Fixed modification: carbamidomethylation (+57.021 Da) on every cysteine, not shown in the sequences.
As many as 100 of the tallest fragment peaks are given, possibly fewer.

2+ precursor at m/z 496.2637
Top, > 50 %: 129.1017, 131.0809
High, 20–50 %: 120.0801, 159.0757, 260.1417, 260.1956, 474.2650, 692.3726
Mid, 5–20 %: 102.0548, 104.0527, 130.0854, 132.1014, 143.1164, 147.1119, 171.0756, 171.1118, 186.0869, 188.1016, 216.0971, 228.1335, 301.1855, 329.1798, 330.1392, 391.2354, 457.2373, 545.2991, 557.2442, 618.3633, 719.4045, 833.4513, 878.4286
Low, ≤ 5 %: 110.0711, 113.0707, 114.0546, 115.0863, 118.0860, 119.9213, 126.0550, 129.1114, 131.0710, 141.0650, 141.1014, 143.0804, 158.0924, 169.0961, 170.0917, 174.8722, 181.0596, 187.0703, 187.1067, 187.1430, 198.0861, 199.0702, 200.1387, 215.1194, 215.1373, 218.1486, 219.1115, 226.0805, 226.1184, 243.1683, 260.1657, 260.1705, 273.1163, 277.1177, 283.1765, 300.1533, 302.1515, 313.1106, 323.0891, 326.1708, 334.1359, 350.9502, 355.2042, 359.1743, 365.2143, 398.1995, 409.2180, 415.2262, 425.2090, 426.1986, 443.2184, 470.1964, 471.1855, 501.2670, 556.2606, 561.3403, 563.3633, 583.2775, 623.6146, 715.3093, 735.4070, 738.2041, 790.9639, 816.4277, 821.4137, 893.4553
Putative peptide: SANTGGIMKI
Conf.: 99%
Modifications: none | Error: -4.0 ppm | Share of listed intensity explained: 38% | Backbone bonds with an ion: 7 of 9 | Precursor neutral mass: 990.513 Da | Residues whose order the peaks leave open: S1-A2, G6-I7
Marked peaks: immonium M = 104.0527 | a2 = 131.0809 | y1 = 132.1014 | b2-H2O = 141.0650 | b2 = 159.0757 | TGG-H2O internal = 198.0861 | TGG internal = 216.0971 | GGI internal = 228.1335 | y2-NH3 = 243.1683 | y2 = 260.1956 | b3 = 273.1163 | GIM internal = 302.1515 | TGGI internal = 329.1798 | NTGG internal = 330.1392 | GGIM internal = 359.1743 | y3 = 391.2354 | b6-H2O = 470.1964 | b6-NH3 = 471.1855 | y5 = 561.3403 | b7-H2O = 583.2775 | y6 = 618.3633 | b8-NH3 = 715.3093 | y7 = 719.4045 | y8-NH3 = 816.4277 | y8 = 833.4513

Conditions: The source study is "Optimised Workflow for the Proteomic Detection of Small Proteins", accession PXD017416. Taxon: Bacillus subtilis subsp. subtilis str. 168. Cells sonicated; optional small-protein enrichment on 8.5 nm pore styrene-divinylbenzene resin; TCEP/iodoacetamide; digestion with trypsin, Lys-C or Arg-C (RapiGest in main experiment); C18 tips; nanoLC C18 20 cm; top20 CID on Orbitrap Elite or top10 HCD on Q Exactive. Recorded for this sample: strain: 168 trp+; material: cells (intracellular proteins); extract: Lys-C digest; method: Q Exactive, HCD. enzyme=trypsin. How were the ions fragmented? By HCD.